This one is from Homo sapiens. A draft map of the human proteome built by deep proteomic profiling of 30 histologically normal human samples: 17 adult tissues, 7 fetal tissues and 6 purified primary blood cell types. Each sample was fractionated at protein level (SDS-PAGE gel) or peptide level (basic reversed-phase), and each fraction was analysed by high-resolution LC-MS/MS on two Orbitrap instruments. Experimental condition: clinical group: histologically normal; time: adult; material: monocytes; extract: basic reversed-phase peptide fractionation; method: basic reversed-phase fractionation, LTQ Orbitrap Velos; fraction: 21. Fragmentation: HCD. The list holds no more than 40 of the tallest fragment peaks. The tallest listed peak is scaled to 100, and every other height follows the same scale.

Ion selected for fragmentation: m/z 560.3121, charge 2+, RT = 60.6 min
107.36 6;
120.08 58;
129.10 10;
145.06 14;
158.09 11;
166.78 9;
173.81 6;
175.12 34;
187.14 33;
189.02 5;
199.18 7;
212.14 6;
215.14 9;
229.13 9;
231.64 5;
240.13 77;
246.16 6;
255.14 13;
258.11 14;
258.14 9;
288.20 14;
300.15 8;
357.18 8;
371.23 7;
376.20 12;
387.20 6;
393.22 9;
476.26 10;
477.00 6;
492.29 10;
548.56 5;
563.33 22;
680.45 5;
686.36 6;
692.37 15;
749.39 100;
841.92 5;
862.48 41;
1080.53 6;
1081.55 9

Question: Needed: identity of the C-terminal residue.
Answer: Arginine, symbol R.

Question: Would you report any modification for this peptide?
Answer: Yes, it bears carbamylation on the N-terminus.

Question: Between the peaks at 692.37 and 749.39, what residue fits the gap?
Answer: The gap amounts to 57.02; the matching residue is glycine (G) at residue mass 57.02.

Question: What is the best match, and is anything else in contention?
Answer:
  [Carbamyl]-TLIGEAVFAR [0.99]

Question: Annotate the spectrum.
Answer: 120.08 immonium F, 145.06 b1, 158.09 y1-NH3, 175.12 y1, 229.13 y2-NH3, 240.13 b2-H2O, 246.16 y2, 258.11 internal GEA, 258.14 b2, 300.15 internal IGE, 357.18 internal GEAV, 371.23 b3, 376.20 y3-NH3, 393.22 y3, 492.29 y4, 563.33 y5, 692.37 y6, 749.39 y7, 862.48 y8